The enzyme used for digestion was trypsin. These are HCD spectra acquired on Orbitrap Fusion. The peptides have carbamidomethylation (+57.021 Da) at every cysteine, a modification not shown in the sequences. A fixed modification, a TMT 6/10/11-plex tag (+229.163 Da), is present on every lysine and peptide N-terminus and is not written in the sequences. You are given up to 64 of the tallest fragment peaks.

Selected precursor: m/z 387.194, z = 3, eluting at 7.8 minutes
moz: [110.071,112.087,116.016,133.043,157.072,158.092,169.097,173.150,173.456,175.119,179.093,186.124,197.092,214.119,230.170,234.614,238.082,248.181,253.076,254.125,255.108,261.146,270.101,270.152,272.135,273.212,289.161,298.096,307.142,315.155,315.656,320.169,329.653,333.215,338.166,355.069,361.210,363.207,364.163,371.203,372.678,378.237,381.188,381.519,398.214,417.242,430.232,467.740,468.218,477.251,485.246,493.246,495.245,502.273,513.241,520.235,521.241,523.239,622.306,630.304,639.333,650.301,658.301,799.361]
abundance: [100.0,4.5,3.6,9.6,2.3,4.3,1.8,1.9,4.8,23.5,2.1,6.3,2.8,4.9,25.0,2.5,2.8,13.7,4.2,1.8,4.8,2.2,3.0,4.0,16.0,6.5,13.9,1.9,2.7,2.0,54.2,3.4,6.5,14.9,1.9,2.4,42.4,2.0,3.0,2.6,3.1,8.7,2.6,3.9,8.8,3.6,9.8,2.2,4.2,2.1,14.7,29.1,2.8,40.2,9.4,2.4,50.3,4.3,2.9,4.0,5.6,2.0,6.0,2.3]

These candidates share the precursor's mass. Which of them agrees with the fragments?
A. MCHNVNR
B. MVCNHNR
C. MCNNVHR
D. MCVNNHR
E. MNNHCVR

MCHNVNR, labeled A.

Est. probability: 0.99
Fragment annotation: 110.071 [immonium H] | 112.087 [immonium R-NH3] | 133.043 [immonium C(cam)] | 158.092 [y1-NH3] | 175.119 [y1] | 186.124 [int. NV-CO] | 214.119 [int. NV] | 230.170 [tag ion] | 270.101 [int. CH-CO] | 272.135 [y2-NH3] | 289.161 [y2] | 298.096 [int. CH] | 320.169 [y5^2] | 329.653 [b3^2] | 333.215 [a1] | 361.210 [b1] | 371.203 [y3-NH3] | 381.188 [precursor-H2O^3] | 381.519 [precursor-NH3^3] | 485.246 [y4-NH3] | 493.246 [a2] | 502.273 [y4] | 521.241 [b2] | 622.306 [y5-NH3] | 630.304 [a3] | 639.333 [y5] | 658.301 [b3] | 799.361 [y6]